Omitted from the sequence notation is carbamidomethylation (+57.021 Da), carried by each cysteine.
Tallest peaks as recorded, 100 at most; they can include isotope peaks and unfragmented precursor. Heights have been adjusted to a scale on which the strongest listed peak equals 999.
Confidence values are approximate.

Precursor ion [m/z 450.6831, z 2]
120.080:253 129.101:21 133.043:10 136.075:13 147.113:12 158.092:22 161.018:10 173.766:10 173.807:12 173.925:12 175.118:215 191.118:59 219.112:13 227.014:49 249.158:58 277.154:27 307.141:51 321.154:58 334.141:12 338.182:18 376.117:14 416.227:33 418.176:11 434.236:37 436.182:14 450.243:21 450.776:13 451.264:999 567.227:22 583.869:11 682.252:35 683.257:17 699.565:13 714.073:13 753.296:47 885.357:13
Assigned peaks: imm F at 120.080; a(2) at 191.118; y(2) at 307.141; y(6) at 753.296; y(5) at 682.252; y(4) at 567.227; y(1)-H2O at 129.101; y(5) 13C at 683.257; y(3) at 436.182; int(DME) at 376.117; b(2) at 219.112; y(1) at 147.113; b(3) at 334.141; y(3)-H2O at 418.176; imm C(cam) at 133.043
Possible identities:
- FADMECK 0.99
Calculated monoisotopic mass: 899.3517 Da
Intensity explained: 26%
Bonds covered: 6 of 6
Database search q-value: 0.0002
Observed mass: 899.352 Da

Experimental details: The sample analysed here came from Homo sapiens. Experimental condition: treatment: bait: KAT6A-TIF2 fusion. Proteolysis was carried out with trypsin. The spectra come from Orbitrap Exploris 480, and fragmentation was by HCD.